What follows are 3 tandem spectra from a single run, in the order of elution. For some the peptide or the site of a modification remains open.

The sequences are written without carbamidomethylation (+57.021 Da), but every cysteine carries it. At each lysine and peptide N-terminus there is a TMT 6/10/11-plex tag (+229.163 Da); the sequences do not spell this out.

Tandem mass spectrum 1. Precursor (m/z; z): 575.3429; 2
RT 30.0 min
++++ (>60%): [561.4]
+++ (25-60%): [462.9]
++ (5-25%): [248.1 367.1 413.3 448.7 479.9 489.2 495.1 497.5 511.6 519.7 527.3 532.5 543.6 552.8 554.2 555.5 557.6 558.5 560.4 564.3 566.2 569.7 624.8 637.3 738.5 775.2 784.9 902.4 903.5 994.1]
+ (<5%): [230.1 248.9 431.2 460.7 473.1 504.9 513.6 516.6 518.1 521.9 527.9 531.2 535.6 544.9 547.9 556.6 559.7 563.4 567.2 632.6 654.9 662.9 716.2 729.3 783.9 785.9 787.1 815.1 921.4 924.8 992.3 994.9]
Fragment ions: -
ID: no confident match

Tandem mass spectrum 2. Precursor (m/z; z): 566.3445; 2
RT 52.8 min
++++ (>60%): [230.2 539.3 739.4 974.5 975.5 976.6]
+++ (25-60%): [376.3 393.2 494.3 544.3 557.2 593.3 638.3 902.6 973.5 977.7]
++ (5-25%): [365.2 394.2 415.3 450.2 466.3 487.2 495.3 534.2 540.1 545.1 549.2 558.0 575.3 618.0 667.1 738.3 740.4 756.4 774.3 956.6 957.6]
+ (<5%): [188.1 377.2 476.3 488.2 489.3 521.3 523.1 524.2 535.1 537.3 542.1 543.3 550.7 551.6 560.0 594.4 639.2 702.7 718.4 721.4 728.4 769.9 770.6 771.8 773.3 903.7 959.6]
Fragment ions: -
ID: not identified

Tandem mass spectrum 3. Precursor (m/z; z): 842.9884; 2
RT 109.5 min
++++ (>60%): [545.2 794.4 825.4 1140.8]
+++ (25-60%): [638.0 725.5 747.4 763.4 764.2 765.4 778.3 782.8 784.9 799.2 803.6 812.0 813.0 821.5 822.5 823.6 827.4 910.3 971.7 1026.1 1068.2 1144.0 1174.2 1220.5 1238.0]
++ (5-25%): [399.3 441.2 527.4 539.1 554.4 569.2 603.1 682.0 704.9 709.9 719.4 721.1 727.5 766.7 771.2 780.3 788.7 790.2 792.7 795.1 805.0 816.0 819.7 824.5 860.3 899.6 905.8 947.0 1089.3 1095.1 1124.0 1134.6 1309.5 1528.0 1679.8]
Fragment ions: -
ID: unknown

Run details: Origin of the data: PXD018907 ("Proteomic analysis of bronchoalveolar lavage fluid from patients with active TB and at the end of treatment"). The origin of the sample is Homo sapiens. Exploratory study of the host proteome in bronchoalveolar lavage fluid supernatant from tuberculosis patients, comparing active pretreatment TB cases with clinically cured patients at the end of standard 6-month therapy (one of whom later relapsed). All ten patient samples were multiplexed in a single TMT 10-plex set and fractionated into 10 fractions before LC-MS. Protease for the digest: trypsin. Acquisition details: instrument Orbitrap Fusion Lumos, fragmentation CID. MS2 resolution: low (0.5 m/z tolerance).